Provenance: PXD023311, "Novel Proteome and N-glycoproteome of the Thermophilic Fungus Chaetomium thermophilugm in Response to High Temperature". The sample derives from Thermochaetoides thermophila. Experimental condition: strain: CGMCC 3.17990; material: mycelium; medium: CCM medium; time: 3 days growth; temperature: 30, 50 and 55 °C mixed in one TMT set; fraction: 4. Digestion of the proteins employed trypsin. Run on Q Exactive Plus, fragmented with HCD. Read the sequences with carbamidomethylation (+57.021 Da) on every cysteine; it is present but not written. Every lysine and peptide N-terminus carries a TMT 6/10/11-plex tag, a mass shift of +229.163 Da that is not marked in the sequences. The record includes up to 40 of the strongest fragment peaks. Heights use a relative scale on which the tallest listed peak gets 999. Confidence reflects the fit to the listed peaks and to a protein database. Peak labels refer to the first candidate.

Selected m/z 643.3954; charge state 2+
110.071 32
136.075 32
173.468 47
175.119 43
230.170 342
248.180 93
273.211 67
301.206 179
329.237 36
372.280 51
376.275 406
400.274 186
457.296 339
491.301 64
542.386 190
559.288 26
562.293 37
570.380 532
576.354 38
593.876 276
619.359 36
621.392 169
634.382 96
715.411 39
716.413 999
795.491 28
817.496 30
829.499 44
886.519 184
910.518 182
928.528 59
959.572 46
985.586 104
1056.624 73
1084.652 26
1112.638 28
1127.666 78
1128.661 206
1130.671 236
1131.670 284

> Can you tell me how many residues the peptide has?
8 residues.

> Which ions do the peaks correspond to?
376.28 [y1 +K]; 491.30 [y2 +D]; 619.36 [y3 +Q]; 716.41 [y4 +P]; 829.50 [y5 +I]; 886.52 [y6 +G]; 985.59 [y7 +V]; 301.21 [b1 +A]; 400.27 [b2 +V]; 457.30 [b3 +G]; 570.38 [b4 +I]; 795.49 [b6 +PQ]; 910.52 [b7 +D]; 273.21 [a1]; 372.28 [a2]; 542.39 [a4]; 230.17 [tag ion]

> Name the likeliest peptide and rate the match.
1. AVGIPQDK, 99%

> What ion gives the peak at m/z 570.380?
m/z 570.380 is b4: the first 4 residues (AVGI), charge 1+.

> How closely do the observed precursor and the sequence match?
Theoretical m/z 643.3976; mass error -3.5 ppm.

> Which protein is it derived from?
Phenylacetyl-CoA ligase-like protein (CTHT_0008210, G0RZZ9, Chaetomium thermophilum), residues 147 to 154.